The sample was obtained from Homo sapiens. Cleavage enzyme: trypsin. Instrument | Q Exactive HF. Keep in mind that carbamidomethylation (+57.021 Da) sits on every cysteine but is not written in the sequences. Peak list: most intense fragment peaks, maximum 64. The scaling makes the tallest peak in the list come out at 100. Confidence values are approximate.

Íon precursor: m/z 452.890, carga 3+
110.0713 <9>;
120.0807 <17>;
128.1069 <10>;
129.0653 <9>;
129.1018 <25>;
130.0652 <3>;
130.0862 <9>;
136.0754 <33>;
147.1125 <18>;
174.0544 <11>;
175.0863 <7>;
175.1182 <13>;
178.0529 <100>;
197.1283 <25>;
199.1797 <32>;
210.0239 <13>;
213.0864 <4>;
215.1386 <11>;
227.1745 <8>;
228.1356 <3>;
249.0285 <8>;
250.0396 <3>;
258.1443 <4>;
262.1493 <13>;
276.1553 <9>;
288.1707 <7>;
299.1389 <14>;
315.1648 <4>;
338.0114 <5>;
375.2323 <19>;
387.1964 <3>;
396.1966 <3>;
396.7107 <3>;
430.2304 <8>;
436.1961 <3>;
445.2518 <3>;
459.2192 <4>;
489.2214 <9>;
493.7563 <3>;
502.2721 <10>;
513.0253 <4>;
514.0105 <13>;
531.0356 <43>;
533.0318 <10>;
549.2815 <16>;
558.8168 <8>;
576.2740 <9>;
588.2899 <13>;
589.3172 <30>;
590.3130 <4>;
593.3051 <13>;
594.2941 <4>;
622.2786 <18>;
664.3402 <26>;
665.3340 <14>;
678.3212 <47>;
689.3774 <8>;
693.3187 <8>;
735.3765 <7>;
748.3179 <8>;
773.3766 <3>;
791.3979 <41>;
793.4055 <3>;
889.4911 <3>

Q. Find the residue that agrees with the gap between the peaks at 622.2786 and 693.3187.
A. The distance between the peaks is 71.0401, which fits the residue mass of alanine (A), 71.0371.

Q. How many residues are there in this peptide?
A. 12 residues.

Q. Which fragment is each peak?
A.
136.0754: immonium Y
664.3402: y5
375.2323: y3
622.2786: b6
175.1182: y1
262.1493: y2
593.3051: y4
576.2740: y4-NH3
693.3187: b7
735.3765: y6
315.1648: b3
459.2192: b5

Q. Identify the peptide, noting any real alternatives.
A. KADGSYAAW[Dioxidation]LSR
Estimated confidence: 90%

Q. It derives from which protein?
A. Complement C4-A (C4A, P0C0L4), residues 1061 to 1072; the same sequence is also encoded elsewhere (other genes: 1).

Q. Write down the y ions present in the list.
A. y1, y2, y3, y4, y5 and y6.

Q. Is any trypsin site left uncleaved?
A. 1, located after K1.